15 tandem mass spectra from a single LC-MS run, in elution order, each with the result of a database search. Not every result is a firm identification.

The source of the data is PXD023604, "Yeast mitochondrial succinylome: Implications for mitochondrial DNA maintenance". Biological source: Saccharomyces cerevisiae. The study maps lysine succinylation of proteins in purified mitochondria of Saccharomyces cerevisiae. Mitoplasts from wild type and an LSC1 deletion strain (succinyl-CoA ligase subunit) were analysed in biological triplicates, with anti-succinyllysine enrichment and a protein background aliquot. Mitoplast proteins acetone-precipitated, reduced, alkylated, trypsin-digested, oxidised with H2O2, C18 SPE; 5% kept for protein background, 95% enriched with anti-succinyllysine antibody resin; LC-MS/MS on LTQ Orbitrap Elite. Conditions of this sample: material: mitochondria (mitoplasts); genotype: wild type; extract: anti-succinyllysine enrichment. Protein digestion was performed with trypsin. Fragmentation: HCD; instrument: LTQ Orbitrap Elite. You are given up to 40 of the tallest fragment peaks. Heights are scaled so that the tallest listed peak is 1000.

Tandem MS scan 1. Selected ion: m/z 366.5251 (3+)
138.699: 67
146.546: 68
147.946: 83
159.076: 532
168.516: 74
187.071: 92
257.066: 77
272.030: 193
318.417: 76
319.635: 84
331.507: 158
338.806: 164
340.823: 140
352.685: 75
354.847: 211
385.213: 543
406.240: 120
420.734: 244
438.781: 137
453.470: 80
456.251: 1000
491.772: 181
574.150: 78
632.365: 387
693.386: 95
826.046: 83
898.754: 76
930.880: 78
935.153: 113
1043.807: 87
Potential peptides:
1) DAAAHGLKSK[+100.0160] (65%)
2) DAAAHGLK[+100.0160]SK (35%)
Measured neutral mass: 1096.553 Da
Matched peaks, assuming the first: {"159.076": "a2", "187.071": "b2", "385.213": "y6²⁺", "420.734": "y7²⁺", "456.251": "y8²⁺", "491.772": "y9²⁺", "632.365": "y5"}

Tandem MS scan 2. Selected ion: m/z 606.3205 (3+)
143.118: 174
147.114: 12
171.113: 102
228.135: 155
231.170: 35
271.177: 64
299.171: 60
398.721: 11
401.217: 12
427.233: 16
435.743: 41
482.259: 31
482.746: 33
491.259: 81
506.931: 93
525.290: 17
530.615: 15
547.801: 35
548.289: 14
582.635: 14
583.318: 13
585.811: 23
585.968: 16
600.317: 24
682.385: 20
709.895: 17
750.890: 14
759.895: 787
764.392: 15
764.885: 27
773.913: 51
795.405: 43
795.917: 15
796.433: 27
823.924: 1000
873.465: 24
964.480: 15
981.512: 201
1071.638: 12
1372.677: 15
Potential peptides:
1) AVGAPIERPK[+100.0160]SFSTEK (65%)
2) AVGAPIERPKSFSTEK[+100.0160] (25%)
Measured neutral mass: 1815.940 Da
Matched peaks, assuming the first: {"143.118": "a2", "147.114": "y1", "171.113": "b2", "228.135": "b3", "271.177": "a4", "299.171": "b4", "530.615": "y13³⁺", "600.317": "prec-H2O³⁺", "750.890": "y12-H2O²⁺", "759.895": "y12²⁺", "823.924": "y14²⁺", "873.465": "y15²⁺"}

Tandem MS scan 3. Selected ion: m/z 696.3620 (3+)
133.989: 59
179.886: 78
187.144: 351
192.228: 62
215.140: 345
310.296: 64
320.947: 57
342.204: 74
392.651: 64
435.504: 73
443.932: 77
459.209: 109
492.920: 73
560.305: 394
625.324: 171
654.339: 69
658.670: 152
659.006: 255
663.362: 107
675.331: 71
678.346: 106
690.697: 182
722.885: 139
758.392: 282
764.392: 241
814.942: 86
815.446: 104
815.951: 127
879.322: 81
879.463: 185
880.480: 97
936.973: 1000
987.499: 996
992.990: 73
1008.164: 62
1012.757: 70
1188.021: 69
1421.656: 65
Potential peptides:
1) ITDEIAHLKYK[+100.0160]DPQSTK (55%)
2) ITDEIAHLK[+100.0160]YKDPQSTK (40%)
Measured neutral mass: 2086.064 Da
Matched peaks, assuming the first: {"187.144": "a2", "215.140": "b2", "459.209": "b4", "560.305": "y5", "625.324": "b6-H2O", "654.339": "y10²⁺", "658.670": "y16³⁺", "659.006": "y16³⁺+i", "675.331": "y6", "690.697": "prec-NH3³⁺", "722.885": "y11²⁺", "758.392": "y12²⁺", "764.392": "b12²⁺", "814.942": "y13²⁺", "815.446": "y13²⁺+i", "815.951": "y13²⁺+2i", "879.463": "y14²⁺", "936.973": "y15²⁺", "987.499": "y16²⁺"}

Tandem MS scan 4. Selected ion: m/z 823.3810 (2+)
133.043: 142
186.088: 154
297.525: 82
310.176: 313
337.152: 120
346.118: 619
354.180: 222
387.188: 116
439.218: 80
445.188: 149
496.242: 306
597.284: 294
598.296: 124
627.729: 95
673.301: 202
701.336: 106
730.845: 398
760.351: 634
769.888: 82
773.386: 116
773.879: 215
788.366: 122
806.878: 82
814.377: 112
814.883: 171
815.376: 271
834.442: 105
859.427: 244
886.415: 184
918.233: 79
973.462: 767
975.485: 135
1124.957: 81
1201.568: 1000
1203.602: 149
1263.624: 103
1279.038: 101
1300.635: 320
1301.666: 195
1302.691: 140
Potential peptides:
1) ANC[+57.0215]VK[+100.0160]NVYTGEYK (99%)
Modifications: carbamidomethylation on C3 and succinylation on K5 | Mass error: +1.3 ppm | Explained intensity: 68% | Measured neutral mass: 1644.747 Da
Matched peaks: {"133.043": "immonium C(cam)", "186.088": "b2", "310.176": "y2", "346.118": "b3", "439.218": "y3", "445.188": "b4", "496.242": "y4", "597.284": "y5", "673.301": "b5", "730.845": "y11²⁺", "760.351": "y6", "814.377": "prec-H2O²⁺", "814.883": "prec-H2O²⁺+i", "859.427": "y7", "886.415": "b7", "973.462": "y8", "1201.568": "y9", "1300.635": "y10"}

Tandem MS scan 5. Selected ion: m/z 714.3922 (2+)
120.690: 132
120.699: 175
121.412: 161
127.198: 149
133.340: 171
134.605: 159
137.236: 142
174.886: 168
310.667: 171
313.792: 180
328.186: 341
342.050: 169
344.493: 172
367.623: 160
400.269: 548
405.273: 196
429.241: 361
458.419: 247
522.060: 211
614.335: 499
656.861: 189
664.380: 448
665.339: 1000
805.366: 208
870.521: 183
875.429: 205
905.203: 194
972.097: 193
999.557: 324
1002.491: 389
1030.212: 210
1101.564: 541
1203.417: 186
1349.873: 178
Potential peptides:
1) TVK[+100.0160]ELIEDPRK (90%)
Modifications: succinylation on K3 | Mass error: +2.2 ppm | Explained intensity: 21% | Measured neutral mass: 1426.770 Da
Matched peaks: {"400.269": "y3", "429.241": "b3", "614.335": "y9²⁺", "870.521": "y7", "999.557": "y8"}

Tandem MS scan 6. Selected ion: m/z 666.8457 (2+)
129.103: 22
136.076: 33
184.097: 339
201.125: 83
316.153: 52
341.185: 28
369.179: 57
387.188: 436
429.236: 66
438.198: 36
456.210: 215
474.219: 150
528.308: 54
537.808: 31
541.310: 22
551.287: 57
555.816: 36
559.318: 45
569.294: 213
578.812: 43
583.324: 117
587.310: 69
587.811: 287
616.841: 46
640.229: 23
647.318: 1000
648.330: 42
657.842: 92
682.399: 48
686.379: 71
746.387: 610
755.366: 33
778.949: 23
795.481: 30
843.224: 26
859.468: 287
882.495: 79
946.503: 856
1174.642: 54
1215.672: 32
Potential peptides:
1) SAK[+100.0160]SIVPLM[+15.9949]DR (99%)
Modifications: succinylation on K3 and oxidation on M9 | Mass error: +1.0 ppm | Explained intensity: 80% | Measured neutral mass: 1331.677 Da
Matched peaks: {"201.125": "internal SI", "316.153": "internal K[+100.0160]S", "369.179": "b3-H2O", "387.188": "b3", "429.236": "internal K[+100.0160]SI", "456.210": "b4-H2O", "474.219": "b4", "555.816": "y9-CH4SO²⁺", "569.294": "b5-H2O", "583.324": "y5-CH4SO", "587.310": "b5", "587.811": "y9²⁺", "647.318": "y5", "657.842": "prec-H2O²⁺", "686.379": "b6", "746.387": "y6", "859.468": "y7", "946.503": "y8"}

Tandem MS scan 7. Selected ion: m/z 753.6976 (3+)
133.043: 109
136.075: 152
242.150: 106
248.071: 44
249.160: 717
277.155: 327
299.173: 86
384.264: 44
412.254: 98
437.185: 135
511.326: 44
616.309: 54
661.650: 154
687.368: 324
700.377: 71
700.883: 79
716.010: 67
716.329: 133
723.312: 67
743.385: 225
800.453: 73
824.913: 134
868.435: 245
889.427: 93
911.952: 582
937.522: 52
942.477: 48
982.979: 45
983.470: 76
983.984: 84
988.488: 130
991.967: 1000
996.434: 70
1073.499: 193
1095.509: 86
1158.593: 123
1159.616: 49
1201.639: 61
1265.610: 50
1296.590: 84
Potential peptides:
1) LYC[+57.0215]SSYGVQYTHIPSKQK[+100.0160] (65%)
2) LYC[+57.0215]SSYGVQYTHIPSK[+100.0160]QK (30%)
Measured neutral mass: 2258.071 Da
Matched peaks, assuming the first: {"133.043": "immonium C(cam)", "136.075": "immonium Y", "248.071": "internal C[+57.0215]S", "249.160": "a2", "277.155": "b2", "437.185": "b3", "661.650": "y16³⁺", "687.368": "y5", "743.385": "y12²⁺", "800.453": "y6", "824.913": "y13²⁺", "868.435": "y14²⁺", "911.952": "y15²⁺", "991.967": "y16²⁺", "1073.499": "y17²⁺"}

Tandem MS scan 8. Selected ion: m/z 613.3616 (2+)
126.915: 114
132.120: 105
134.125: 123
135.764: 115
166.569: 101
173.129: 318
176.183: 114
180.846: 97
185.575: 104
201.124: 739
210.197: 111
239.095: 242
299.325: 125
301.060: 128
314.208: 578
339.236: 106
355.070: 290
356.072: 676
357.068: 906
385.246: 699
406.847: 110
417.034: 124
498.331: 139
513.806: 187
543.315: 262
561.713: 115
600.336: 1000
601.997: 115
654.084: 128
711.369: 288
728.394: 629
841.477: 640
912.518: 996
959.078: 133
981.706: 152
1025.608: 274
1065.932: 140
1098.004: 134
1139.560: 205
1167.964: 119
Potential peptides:
1) SLLALQGPKAK[+100.0160] (50%)
2) SLLALQGPK[+100.0160]AK (50%)
Measured neutral mass: 1224.709 Da
Matched peaks, assuming the first: {"173.129": "a2", "201.124": "b2", "314.208": "b3", "385.246": "b4", "498.331": "b5", "543.315": "y4", "600.336": "y5", "711.369": "y6-NH3", "728.394": "y6", "841.477": "y7", "912.518": "y8", "1025.608": "y9"}

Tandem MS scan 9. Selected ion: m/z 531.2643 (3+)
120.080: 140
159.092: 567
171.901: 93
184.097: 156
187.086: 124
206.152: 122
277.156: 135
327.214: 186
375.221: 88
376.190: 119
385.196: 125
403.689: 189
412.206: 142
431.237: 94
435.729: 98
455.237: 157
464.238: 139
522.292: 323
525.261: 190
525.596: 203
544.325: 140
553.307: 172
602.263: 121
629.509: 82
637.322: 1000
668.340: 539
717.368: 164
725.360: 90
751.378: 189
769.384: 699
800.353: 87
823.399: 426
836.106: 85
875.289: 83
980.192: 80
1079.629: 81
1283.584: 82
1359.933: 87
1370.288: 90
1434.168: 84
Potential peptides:
1) GRIPEDTWDFKK[+100.0160] (95%)
2) GRIPEDTWDFK[+100.0160]K (5%)
Modifications: succinylation on K12 | Mass error: +2.0 ppm | Explained intensity: 70% | Measured neutral mass: 1590.771 Da
Matched peaks, assuming the first: {"120.080": "immonium F", "159.092": "immonium W", "277.156": "b5²⁺", "327.214": "b3", "375.221": "y2", "376.190": "b7-H2O²⁺", "385.196": "b7²⁺", "403.689": "y5-NH3²⁺", "412.206": "y5²⁺", "522.292": "y3", "525.261": "prec-H2O³⁺", "525.596": "prec-NH3³⁺", "553.307": "b5", "637.322": "y4", "668.340": "b6", "751.378": "b7-H2O", "769.384": "b7", "823.399": "y5"}

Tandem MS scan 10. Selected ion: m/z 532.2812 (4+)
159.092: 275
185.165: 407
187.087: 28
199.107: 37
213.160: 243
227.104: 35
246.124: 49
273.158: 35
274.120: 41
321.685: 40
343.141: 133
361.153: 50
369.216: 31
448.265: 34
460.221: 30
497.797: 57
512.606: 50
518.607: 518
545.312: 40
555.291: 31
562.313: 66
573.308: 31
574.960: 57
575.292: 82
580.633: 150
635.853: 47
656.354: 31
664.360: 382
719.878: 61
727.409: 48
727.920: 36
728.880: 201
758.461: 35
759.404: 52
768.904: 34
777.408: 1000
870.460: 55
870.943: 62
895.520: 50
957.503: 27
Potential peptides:
1) VLSSWPEGFEVHK[+100.0160]NLKR (55%)
2) VLSSWPEGFEVHKNLK[+100.0160]R (40%)
Measured neutral mass: 2125.096 Da
Matched peaks, assuming the first: {"159.092": "immonium W", "185.165": "a2", "199.107": "internal PE-CO", "213.160": "b2", "227.104": "internal PE", "246.124": "internal SW-CO", "274.120": "internal SW", "343.141": "internal SSW-H2O", "361.153": "internal SSW", "369.216": "b4-H2O", "448.265": "y6²⁺", "497.797": "y7²⁺", "518.607": "y12³⁺", "545.312": "a5", "555.291": "b5-H2O", "562.313": "y8²⁺", "573.308": "b5", "580.633": "y13³⁺", "635.853": "y9²⁺", "664.360": "y10²⁺", "719.878": "y11-H2O²⁺", "728.880": "y11²⁺", "758.461": "y5", "768.904": "y12-NH3²⁺", "777.408": "y12²⁺", "870.460": "y13²⁺", "895.520": "y6"}

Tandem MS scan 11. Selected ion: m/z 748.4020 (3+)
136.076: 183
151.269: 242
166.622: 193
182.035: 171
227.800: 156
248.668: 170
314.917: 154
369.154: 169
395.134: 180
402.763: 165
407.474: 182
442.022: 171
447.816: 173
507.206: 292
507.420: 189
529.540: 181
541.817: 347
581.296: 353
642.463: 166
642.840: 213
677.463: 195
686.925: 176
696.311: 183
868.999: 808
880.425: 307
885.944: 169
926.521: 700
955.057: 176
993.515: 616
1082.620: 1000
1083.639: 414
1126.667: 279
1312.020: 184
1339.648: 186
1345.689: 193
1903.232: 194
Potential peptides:
1) YK[+100.0160]DPQSTKIPVLEQELVR (60%)
2) another sequence or form (40%)
Measured neutral mass: 2242.184 Da
Matched peaks: {"136.076": "immonium Y", "507.206": "b3", "541.817": "y9²⁺", "581.296": "b9²⁺", "868.999": "y15²⁺", "926.521": "y16²⁺", "1082.620": "y9"}

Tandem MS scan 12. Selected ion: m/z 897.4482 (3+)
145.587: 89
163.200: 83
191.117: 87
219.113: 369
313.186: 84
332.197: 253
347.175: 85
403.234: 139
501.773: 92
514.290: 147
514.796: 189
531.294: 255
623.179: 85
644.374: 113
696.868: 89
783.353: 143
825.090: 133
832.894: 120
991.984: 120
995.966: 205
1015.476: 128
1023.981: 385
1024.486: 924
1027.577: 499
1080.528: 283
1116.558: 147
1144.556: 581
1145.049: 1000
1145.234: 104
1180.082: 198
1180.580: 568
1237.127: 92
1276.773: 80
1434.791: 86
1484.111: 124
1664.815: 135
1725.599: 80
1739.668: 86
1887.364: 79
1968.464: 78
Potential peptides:
1) FALAGAIGC[+57.0215]GSTHSSM[+15.9949]VPIDVVK[+100.0160]TR (90%)
Modifications: carbamidomethylation on C9, oxidation on M16 and succinylation on K23 | Mass error: +0.9 ppm | Explained intensity: 67% | Measured neutral mass: 2689.323 Da
Matched peaks: {"191.117": "a2", "219.113": "b2", "313.186": "internal ALAG", "332.197": "b3", "403.234": "b4", "514.290": "y8²⁺", "514.796": "y8²⁺+i", "531.294": "b6", "644.374": "b7", "991.984": "y18-CH4SO²⁺", "1015.476": "y18-NH3²⁺", "1023.981": "y18²⁺", "1024.486": "y18²⁺+i", "1027.577": "y8", "1080.528": "y19²⁺", "1144.556": "y21²⁺", "1145.049": "y21²⁺+i", "1180.082": "y22²⁺"}

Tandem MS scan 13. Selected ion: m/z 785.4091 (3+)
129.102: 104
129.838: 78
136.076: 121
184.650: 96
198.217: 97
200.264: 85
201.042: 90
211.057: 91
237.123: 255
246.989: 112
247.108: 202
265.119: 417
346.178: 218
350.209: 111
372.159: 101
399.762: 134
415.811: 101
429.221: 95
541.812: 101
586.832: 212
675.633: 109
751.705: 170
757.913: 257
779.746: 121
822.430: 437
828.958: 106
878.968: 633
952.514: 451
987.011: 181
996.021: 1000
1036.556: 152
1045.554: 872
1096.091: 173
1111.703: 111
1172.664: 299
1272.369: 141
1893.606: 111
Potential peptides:
1) YTVSFIEGDGIGPEISKSVKK[+100.0160] (40%)
2) YTVSFIEGDGIGPEISKSVK[+100.0160]K (25%)
3) YTVSFIEGDGIGPEISK[+100.0160]SVKK (25%)
Measured neutral mass: 2353.205 Da
Matched peaks, assuming the first: {"136.076": "immonium Y", "237.123": "a2", "247.108": "b2-H2O", "265.119": "b2", "346.178": "b3-H2O", "586.832": "y10²⁺", "757.913": "y14²⁺", "779.746": "prec-NH3³⁺", "822.430": "y15²⁺", "878.968": "y16²⁺", "952.514": "y17²⁺", "987.011": "y18-H2O²⁺", "996.021": "y18²⁺", "1036.556": "y19-H2O²⁺", "1045.554": "y19²⁺", "1096.091": "y20²⁺", "1172.664": "y10"}

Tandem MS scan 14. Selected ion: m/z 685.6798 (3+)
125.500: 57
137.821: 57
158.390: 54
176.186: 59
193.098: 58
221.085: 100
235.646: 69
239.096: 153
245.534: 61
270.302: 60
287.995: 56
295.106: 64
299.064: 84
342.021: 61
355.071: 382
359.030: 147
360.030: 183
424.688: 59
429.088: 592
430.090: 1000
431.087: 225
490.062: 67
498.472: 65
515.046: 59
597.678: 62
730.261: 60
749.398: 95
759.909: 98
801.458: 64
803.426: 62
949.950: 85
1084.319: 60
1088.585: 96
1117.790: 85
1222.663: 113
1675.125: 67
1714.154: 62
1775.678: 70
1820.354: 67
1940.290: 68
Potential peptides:
1) GQTYSPAQIGGFVLNKM[+15.9949]K[+100.0160] (55%)
2) GQTYSPAQIGGFVLNK[+100.0160]M[+15.9949]K (5%)
3) another sequence or form (40%)
Measured neutral mass: 2054.018 Da
Matched peaks, assuming the first: {"749.398": "y5", "759.909": "y13²⁺", "803.426": "y14²⁺", "1222.663": "y10"}

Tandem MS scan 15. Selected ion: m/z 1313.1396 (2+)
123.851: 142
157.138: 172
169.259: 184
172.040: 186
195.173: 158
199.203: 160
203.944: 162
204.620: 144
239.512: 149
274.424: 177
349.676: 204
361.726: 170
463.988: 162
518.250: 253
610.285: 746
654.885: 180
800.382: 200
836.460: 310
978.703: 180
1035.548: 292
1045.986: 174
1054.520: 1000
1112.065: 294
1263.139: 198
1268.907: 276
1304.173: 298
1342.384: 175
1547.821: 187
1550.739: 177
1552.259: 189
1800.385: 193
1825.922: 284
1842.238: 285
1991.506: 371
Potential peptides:
1) ITSTDPNADYGK[+100.0160]NLAQLLGYENK (90%)
Modifications: succinylation on K12 | Mass error: +1.5 ppm | Explained intensity: 39% | Measured neutral mass: 2624.265 Da
Matched peaks: {"518.250": "b5", "610.285": "y5", "800.382": "b8", "836.460": "y7", "1035.548": "y9", "1054.520": "y18²⁺", "1547.821": "y13", "1825.922": "y15"}